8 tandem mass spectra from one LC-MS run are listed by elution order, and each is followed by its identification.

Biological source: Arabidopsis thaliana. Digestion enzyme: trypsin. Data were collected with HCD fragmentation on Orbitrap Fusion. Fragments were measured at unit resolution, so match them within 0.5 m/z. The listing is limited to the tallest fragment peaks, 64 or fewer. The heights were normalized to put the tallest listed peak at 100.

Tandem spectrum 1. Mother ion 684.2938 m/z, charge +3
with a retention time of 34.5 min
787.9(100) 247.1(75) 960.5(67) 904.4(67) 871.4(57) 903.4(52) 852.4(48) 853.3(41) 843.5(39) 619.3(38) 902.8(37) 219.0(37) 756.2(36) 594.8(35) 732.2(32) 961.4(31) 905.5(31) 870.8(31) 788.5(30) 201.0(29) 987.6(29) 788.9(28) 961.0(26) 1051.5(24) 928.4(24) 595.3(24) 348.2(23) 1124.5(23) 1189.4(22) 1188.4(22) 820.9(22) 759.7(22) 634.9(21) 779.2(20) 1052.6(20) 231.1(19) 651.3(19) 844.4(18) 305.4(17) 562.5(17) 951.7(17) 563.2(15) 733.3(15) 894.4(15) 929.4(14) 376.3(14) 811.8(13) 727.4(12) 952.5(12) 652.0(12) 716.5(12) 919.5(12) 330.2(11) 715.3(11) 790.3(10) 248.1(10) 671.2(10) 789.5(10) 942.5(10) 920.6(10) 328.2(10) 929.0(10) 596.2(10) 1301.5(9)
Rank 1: MDTEGSEIHM[Oxidation]GDLGGEASAK
Posterior probability: 99%
Precursor error: -1.2 ppm | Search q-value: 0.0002 | Neutral mass: 2049.860 Da
Annotated peaks: 305.4 (y3); 376.3 (y4); 619.3 (y7); 732.2 (y8); 904.4 (y10); 1051.5 (y11); 1188.4 (y12); 594.8 (y12²⁺); 1301.5 (y13); 759.7 (y15²⁺); 787.9 (y16²⁺); 852.4 (y17²⁺); 902.8 (y18²⁺); 960.5 (y19²⁺); 247.1 (b2); 348.2 (b3); 715.3 (y8-NH3); 219.0 (a2); 651.3 (y13²⁺ or b12-H2O²⁺); 733.3 (y8+i); 905.5 (y10+i); 1052.6 (y11+i)

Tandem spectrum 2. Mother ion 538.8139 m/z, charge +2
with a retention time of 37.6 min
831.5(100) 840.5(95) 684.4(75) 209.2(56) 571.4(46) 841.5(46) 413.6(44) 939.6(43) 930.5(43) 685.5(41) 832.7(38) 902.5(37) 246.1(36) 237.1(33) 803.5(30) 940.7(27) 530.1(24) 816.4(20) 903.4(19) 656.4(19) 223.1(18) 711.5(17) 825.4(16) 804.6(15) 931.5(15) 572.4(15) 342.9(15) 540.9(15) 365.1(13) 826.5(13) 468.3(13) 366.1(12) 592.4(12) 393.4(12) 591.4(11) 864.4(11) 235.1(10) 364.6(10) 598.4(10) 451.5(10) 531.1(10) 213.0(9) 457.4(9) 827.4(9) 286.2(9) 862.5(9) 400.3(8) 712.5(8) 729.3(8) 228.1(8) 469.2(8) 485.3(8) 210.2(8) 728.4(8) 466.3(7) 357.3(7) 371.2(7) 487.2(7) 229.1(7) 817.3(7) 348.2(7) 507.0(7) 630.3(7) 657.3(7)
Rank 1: HVEILNPVR
Posterior probability: 99%
Precursor error: -0.5 ppm | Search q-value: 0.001 | Neutral mass: 1075.613 Da
Annotated peaks: 371.2 (y3); 485.3 (y4); 598.4 (y5); 711.5 (y6); 840.5 (y7); 939.6 (y8); 237.1 (b2); 592.4 (b5); 803.5 (b7); 902.5 (b8); 348.2 (b3-H2O); 209.2 (a2); 530.1 (precursor-H2O²⁺); 712.5 (y6+i); 804.6 (b7+i); 841.5 (y7+i); 903.4 (b8+i); 940.7 (y8+i)

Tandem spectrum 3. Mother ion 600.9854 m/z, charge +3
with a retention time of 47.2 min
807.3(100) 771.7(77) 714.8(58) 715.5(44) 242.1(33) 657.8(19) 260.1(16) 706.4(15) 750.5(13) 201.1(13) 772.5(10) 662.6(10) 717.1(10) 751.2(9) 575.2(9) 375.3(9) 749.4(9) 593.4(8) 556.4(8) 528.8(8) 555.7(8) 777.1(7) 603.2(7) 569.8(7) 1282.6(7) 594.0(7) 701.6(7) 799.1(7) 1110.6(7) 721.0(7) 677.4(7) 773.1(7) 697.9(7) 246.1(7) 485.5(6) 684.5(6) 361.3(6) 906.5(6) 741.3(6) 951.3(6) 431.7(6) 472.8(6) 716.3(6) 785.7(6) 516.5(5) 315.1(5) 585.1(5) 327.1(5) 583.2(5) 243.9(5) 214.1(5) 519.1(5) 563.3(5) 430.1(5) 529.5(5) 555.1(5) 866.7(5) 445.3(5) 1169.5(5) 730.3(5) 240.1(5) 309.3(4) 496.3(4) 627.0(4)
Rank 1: STALNEEDRAGLVNALK
Posterior probability: 99%
Precursor error: -1.9 ppm | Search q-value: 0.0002 | Neutral mass: 1799.934 Da
Annotated peaks: 785.7 (y8); 528.8 (y10²⁺); 593.4 (y11²⁺); 807.3 (y15²⁺); 242.1 (b3-H2O or y2-H2O); 260.1 (b3 or y2); 657.8 (y6 or y12²⁺); 714.8 (y7 or y13²⁺); 771.7 (y14²⁺ or b15²⁺)

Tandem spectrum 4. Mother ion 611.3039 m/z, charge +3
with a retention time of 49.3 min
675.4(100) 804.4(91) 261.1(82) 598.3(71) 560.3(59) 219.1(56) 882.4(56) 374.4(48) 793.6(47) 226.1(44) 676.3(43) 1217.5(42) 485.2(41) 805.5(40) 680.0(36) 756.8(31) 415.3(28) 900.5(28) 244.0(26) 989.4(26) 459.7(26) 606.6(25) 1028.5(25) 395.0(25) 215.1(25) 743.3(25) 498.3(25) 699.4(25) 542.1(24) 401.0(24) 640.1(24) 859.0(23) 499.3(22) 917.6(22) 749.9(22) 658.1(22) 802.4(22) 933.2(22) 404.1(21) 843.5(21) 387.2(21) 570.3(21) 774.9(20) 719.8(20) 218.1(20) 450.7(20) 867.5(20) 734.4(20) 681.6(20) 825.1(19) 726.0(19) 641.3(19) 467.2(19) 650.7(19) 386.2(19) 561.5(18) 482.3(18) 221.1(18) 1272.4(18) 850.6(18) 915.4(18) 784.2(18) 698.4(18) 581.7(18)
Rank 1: VFTHITGSGQEDWLNK
Posterior probability: 99%
Precursor error: -0.1 ppm | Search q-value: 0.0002 | Neutral mass: 1830.890 Da
Annotated peaks: 261.1 (y2); 374.4 (y3); 560.3 (y4); 675.4 (y5); 804.4 (y6); 989.4 (y8); 793.6 (y14²⁺); 485.2 (b4); 598.3 (b5); 699.4 (b6); 900.5 (b9); 450.7 (b9²⁺); 1028.5 (b10); 1272.4 (b12); 467.2 (b4-H2O); 882.4 (b9-H2O); 219.1 (a2); 570.3 (a5 or b11-H2O²⁺); 843.5 (b8 or b15²⁺); 676.3 (y5+i); 805.5 (y6+i)

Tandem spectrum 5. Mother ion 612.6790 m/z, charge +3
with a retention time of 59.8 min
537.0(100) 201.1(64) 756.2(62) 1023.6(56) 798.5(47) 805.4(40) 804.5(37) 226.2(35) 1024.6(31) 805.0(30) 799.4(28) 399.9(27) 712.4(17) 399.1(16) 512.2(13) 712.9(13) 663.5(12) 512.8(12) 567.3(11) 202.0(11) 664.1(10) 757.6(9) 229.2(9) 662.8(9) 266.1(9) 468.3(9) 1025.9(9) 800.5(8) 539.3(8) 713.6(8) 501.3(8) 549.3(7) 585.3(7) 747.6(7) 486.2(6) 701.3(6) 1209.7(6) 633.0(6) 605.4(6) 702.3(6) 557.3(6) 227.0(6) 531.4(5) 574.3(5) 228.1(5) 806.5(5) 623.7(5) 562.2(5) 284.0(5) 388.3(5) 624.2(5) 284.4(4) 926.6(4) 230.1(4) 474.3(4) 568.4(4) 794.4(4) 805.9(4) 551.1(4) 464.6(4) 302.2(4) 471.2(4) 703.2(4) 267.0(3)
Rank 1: DLPSVDSVPKPSIIVNR
Posterior probability: 99%
Precursor error: -0.1 ppm | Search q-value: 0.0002 | Neutral mass: 1835.015 Da
Annotated peaks: 388.3 (y3); 501.3 (y4); 701.3 (y6); 798.5 (y7); 399.9 (y7²⁺); 926.6 (y8); 1023.6 (y9); 562.2 (y10²⁺); 1209.7 (y11); 605.4 (y11²⁺); 662.8 (y12²⁺); 712.4 (y13²⁺); 756.2 (y14²⁺); 804.5 (y15²⁺); 537.0 (y15³⁺); 229.2 (b2); 512.2 (b5); 201.1 (a2); 799.4 (y7+i); 1024.6 (y9+i)

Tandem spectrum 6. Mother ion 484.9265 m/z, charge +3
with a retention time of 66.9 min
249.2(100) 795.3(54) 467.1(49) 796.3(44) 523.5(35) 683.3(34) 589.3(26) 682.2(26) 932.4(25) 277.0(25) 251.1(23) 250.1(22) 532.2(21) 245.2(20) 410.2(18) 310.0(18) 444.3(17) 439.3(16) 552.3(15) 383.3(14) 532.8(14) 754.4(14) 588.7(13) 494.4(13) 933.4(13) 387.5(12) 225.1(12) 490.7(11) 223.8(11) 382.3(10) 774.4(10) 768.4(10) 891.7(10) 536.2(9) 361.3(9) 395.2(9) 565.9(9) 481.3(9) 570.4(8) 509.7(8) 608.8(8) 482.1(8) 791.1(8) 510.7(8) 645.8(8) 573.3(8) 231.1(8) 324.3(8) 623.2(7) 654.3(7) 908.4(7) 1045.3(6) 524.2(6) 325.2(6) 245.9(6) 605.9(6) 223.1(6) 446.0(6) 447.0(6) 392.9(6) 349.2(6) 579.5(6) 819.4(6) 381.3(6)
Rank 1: YLLGDHAGMIHLL
Posterior probability: 99%
Precursor error: -1.3 ppm | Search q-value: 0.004 | Neutral mass: 1451.758 Da
Annotated peaks: 245.2 (y2); 382.3 (y3); 683.3 (y6); 754.4 (y7); 532.2 (y10²⁺); 589.3 (y11²⁺); 392.9 (y11³⁺); 277.0 (b2); 536.2 (b10²⁺); 249.2 (a2)

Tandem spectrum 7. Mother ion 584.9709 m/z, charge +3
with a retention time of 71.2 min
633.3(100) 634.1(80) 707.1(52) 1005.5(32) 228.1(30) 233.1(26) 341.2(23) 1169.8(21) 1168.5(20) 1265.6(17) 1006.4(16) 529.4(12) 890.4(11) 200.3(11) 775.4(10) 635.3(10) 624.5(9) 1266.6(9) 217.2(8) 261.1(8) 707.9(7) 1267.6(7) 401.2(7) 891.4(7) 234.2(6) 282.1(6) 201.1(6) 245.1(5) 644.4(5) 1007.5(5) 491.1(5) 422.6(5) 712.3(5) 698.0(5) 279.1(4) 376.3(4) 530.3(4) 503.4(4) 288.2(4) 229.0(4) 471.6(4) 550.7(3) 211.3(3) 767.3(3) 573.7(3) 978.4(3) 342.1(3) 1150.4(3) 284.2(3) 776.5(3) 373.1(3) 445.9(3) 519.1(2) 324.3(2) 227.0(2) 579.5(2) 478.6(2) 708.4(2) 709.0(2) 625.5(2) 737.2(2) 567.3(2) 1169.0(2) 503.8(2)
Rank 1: NLIFPYDDMDKLIR
Posterior probability: 99%
Precursor error: -0.4 ppm | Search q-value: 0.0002 | Neutral mass: 1751.891 Da
Annotated peaks: 288.2 (y2); 401.2 (y3); 529.4 (y4); 644.4 (y5); 775.4 (y6); 890.4 (y7); 445.9 (y7²⁺); 1005.5 (y8); 1168.5 (y9); 1265.6 (y10); 633.3 (y10²⁺); 707.1 (y11²⁺); 228.1 (b2); 341.2 (b3); 978.4 (b8); 624.5 (y10-H2O²⁺); 567.3 (b5-H2O); 530.3 (y4+i); 776.5 (y6+i); 891.4 (y7+i); 1006.4 (y8+i); 1266.6 (y10+i)

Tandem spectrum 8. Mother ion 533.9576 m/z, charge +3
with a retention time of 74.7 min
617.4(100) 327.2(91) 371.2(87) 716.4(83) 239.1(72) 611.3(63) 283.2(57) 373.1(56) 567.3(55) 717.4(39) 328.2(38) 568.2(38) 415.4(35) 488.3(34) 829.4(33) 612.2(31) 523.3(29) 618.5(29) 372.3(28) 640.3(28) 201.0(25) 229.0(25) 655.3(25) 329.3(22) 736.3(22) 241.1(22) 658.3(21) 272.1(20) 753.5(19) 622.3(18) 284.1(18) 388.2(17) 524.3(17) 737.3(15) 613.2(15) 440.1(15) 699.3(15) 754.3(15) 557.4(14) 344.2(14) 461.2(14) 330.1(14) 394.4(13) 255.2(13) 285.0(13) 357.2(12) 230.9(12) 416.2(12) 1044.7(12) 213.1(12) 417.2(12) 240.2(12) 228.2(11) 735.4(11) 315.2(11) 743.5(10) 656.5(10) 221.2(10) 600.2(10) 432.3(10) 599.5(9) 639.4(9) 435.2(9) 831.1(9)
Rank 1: SLNLETLLVEDTPR
Posterior probability: 99%
Precursor error: -0.4 ppm | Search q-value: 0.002 | Neutral mass: 1598.851 Da
Annotated peaks: 272.1 (y2); 373.1 (y3); 488.3 (y4); 617.4 (y5); 716.4 (y6); 829.4 (y7); 415.4 (y7²⁺); 201.0 (b2); 315.2 (b3); 557.4 (b5); 658.3 (b6); 255.2 (y2-NH3); 640.3 (b6-H2O); 618.5 (y5+i); 717.4 (y6+i)